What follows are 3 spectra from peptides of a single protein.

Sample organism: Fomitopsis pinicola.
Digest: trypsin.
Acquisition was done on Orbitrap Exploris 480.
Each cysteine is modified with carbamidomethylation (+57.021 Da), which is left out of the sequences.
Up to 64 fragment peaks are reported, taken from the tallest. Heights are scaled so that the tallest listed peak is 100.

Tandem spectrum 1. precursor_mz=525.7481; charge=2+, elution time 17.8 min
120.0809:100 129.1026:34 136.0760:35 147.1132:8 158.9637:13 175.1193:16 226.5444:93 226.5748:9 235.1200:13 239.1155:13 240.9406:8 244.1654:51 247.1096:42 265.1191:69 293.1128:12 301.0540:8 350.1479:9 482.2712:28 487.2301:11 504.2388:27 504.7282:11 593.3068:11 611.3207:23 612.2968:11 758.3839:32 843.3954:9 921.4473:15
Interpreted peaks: 147.1132: y1, 244.1654: y2, 482.2712: y4, 611.3207: y5, 758.3839: y6, 921.4473: y7, 293.1128: b2, 129.1026: y1-18, 593.3068: y5-18, 265.1191: a2, 235.1200: int(HP), 239.1155: int(TH), 120.0809: immonium F, 136.0760: immonium Y
Candidate: EYFETHPK (0.99)

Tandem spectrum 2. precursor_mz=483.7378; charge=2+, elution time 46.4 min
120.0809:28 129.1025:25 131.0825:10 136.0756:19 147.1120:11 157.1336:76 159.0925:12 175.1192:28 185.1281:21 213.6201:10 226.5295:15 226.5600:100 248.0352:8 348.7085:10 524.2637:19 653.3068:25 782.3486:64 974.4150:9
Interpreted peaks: 175.1192: y1, 524.2637: y3, 653.3068: y4, 782.3486: y5, 185.1281: b2, 157.1336: a2, 136.0756: immonium Y, 159.0925: immonium W
Candidate: ALEEWYR (0.99)

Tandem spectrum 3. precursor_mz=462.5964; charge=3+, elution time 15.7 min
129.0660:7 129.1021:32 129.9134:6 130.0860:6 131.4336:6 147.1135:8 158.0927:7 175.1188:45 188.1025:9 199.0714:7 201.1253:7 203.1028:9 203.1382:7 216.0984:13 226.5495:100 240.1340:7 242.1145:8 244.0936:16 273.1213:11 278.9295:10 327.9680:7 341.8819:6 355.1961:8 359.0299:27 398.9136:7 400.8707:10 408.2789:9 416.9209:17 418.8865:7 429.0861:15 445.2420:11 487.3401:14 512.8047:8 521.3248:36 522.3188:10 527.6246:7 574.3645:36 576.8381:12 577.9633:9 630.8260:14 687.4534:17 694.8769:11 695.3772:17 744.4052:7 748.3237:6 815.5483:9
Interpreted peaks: 147.1135: y1, 487.3401: y4, 574.3645: y5, 687.4534: y6, 815.5483: y7, 408.2789: y7^2, 521.3248: y9^2, 216.0984: b2, 129.1021: y1-18, 130.0860: y1-17, 576.8381: y10-18^2, 199.0714: b2-17, 188.1025: a2, 355.1961: int(PEK)
Candidate: NTEPEKLSAIRK (0.99)

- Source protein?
  HMG box domain-containing protein (FOMPIDRAFT_1026247, S8F603, Fomitopsis schrenkii).

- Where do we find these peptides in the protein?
  EYFETHPK (127-134), ALEEWYR (177-183), NTEPEKLSAIRK (184-195).

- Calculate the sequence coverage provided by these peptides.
  27 of 279 residues, which is 10%.